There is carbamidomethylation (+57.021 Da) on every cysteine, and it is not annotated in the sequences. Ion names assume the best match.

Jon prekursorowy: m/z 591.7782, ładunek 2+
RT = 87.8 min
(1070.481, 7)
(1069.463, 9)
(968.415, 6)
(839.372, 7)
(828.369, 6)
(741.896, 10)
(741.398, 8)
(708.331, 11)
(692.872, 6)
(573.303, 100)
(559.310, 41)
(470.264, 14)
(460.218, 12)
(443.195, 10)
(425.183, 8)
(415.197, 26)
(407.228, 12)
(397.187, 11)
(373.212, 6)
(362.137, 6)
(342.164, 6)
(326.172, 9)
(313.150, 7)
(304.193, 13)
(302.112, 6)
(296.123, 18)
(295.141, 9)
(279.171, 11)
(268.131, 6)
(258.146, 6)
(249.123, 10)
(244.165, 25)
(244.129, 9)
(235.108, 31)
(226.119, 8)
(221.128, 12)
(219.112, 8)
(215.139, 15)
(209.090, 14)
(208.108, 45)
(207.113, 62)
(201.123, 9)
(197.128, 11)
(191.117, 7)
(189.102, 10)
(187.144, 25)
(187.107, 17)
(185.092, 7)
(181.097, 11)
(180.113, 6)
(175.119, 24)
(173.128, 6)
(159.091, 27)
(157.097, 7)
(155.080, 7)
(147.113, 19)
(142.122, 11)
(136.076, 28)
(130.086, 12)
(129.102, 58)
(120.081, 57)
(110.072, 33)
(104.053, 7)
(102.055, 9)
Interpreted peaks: y1 147.113, y2 244.165, y3 407.228, y5 708.331, y6 839.372, y7 968.415, y8 1069.463, b2 215.139, y1-H2O 129.102, y1-NH3 130.086, b2-H2O 197.128, b3-H2O 326.172, a2 187.144, TEM internal 362.137, E immonium 102.055, M immonium 104.053, Y immonium 136.076, W immonium 159.091
Top candidate: ITEMWDYPK
Confidence: high, 99%
Alternatives: none close
Theoretical neutral mass: 1181.5427 Da | Error: -0.7 ppm | Intensity explained: 28% | Bond coverage: 7 of 8 | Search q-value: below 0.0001 | Protein: Prolyl endopeptidase (DPMN_021458, A0A9D4S9Z4) | Neutral mass: 1181.542 Da | Stretches of unproven order: W5-D6

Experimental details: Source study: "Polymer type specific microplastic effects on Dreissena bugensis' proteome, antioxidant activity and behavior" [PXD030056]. The sample analysed here came from Dreissena rostriformis bugensis. Sample details: material: digestive gland. The proteins had been digested by trypsin. Tandem mass spectra were obtained on Q Exactive HF-X.